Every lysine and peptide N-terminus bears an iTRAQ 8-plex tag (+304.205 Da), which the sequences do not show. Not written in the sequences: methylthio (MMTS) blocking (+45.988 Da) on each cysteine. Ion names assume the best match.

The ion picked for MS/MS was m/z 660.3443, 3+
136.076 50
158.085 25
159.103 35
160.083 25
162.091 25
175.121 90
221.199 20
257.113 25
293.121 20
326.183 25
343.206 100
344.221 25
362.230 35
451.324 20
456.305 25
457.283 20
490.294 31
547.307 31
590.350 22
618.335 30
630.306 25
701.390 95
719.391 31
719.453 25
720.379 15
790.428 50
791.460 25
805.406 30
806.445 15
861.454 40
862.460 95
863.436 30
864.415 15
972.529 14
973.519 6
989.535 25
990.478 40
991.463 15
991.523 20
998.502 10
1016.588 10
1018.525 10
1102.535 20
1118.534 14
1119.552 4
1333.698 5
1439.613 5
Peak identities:
Y immonium	136.076
y3-NH3	326.183
y3	343.206
b1	362.230
b2	490.294
b3	547.307
b5-H2O	701.390
b5	719.391
b6	790.428
y7	805.406
b7	861.454
b8	989.535
y9	990.478
y10	1118.534
Leading candidate: GQGATAAQQGGYEIPAR [99%]
Modified residues: only the fixed ones; Chemical formula: C77[13C]7H135N26[15N]O28; Protein match: Kinesin light chain 4 (KLC4, Q9NSK0); Residues: 194-210

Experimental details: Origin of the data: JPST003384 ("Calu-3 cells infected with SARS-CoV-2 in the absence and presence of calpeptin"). The origin of the sample is Homo sapiens. Sample conditions: strain: Calu-3; material: cells. Proteins were subjected to digestion with trypsin. The spectra were recorded on TripleTOF 5600.